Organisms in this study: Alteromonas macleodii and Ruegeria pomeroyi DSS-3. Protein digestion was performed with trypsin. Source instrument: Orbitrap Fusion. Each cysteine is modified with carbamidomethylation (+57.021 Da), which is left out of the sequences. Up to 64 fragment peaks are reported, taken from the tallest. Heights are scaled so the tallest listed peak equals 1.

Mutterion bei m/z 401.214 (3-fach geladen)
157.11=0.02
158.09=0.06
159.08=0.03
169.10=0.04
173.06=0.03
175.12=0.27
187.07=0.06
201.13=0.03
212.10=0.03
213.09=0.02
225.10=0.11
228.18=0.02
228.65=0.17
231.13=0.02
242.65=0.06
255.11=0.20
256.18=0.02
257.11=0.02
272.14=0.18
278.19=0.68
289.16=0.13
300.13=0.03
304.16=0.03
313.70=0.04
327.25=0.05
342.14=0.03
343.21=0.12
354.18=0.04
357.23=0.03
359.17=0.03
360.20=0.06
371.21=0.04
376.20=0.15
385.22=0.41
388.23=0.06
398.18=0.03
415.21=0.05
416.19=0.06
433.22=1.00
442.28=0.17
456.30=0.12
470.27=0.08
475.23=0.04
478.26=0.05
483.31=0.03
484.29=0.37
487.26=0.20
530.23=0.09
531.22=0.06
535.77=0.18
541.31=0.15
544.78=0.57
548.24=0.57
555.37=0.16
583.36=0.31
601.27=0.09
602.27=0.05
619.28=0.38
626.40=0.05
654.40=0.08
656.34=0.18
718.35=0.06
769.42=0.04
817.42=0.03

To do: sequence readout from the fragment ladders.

At charge 3+, a precursor m/z of 401.214 gives a neutral mass of 1200.620 Da.

Reading the y ions from the C-terminus, with water plus a proton (19.018) as the start:
y1 175.12: +156.10 = R
y2 289.16: +114.04 = N
y3 376.20: +87.04 = S
y4 433.22: +57.02 = G
y5 548.24: +115.02 = D
y6 619.28: +71.04 = A
y7 718.35: +99.07 = V
y8 817.42: +99.07 = V
Taking the last y ion from MH+ leaves 384.21 = unidentified residues

b series | from N-terminus | start H+ (1.007):
b(n) 385.22: +384.21 = unidentified residues
b(n) 484.29: +99.07 = V
b(n) 583.36: +99.07 = V
b(n) 654.40: +71.04 = A
b(n) 769.42: +115.02 = D

That gives {384.21}VVADGSNR; these steps do not settle the rest.

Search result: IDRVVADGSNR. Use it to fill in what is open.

384.21 = IDR (calculated 384.212)
Peptide mass: 1200.621 Da (calculated).

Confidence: firm, 99%
Ions assigned: 157.11: y1-H2O, 158.09: y1-NH3, 159.08: internal AD-CO, 173.06: internal DG, 175.12: y1, 187.07: internal AD, 201.13: a2, 228.18: internal RV-CO, 242.65: b4++, 256.18: internal RV, 272.14: y2-NH3, 289.16: y2, 357.23: a3, 359.17: y3-NH3, 371.21: internal DRV, 376.20: y3, 385.22: b3, 415.21: y4-H2O, 416.19: y4-NH3, 433.22: y4, 470.27: internal DRVV, 478.26: y9-H2O++, 484.29: b4, 487.26: y9++, 530.23: y5-H2O, 531.22: y5-NH3, 535.77: y10-H2O++, 544.78: y10++, 548.24: y5, 555.37: a5, 583.36: b5, 601.27: y6-H2O, 619.28: y6, 626.40: a6, 654.40: b6, 718.35: y7, 769.42: b7, 817.42: y8